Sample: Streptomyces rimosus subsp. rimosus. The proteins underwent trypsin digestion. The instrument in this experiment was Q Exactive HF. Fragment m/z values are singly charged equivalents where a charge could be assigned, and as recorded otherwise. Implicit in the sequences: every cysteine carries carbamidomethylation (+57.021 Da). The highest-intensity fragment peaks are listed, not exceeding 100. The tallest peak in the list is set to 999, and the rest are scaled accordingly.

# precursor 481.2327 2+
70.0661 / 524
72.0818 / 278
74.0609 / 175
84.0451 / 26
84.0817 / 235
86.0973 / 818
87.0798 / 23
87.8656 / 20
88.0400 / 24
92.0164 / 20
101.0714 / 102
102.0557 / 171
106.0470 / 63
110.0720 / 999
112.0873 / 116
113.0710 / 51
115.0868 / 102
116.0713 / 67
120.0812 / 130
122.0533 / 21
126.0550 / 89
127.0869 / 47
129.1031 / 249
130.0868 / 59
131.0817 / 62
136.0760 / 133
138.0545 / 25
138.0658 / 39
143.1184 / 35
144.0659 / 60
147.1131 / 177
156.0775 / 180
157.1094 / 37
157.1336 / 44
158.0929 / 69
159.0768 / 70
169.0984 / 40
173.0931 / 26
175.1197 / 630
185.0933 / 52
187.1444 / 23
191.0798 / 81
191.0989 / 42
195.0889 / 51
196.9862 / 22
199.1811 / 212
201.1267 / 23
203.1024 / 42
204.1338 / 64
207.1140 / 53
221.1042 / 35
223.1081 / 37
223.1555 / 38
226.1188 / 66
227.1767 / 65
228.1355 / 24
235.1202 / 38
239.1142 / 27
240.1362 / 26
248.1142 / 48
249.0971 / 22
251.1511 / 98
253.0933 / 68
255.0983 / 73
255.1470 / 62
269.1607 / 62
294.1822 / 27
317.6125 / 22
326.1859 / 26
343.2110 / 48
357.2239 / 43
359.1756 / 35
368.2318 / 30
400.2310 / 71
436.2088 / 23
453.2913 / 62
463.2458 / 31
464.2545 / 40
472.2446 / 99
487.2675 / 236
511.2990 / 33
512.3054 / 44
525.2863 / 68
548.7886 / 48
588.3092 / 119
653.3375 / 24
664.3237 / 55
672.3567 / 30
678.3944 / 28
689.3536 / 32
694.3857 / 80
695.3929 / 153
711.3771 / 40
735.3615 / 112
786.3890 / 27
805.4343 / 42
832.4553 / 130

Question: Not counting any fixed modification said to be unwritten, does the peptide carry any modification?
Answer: Yes. Present: acetylation on the N-terminus.

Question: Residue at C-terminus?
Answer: Arginine, symbol R.

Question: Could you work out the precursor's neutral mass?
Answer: The value is 960.451 Da, the product of (m/z − 1.00728) and 2.

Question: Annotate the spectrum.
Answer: [(70.0661, "P immonium"), (74.0609, "T immonium"), (84.0451, "E-H2O immonium"), (102.0557, "E immonium"), (112.0873, "R-NH3 immonium"), (116.0713, "a1"), (144.0659, "b1"), (157.1094, "y1-H2O"), (158.0929, "y1-NH3"), (175.1197, "y1"), (226.1188, "int. GPA"), (255.0983, "b2-H2O"), (326.1859, "y3-NH3"), (343.2110, "y3"), (400.2310, "y4"), (487.2675, "y5"), (588.3092, "y6"), (689.3536, "y7")]

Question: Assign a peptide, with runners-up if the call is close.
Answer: [+42.0106]-TETTSGPAR - 99%

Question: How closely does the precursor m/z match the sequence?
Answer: By calculation the m/z is 481.2329, which means an error of -0.4 ppm.

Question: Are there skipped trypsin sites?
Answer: It has none.

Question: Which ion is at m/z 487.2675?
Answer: m/z 487.2675 represents y5, namely the last 5 residues (SGPAR), charge 1+.

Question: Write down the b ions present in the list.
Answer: b1.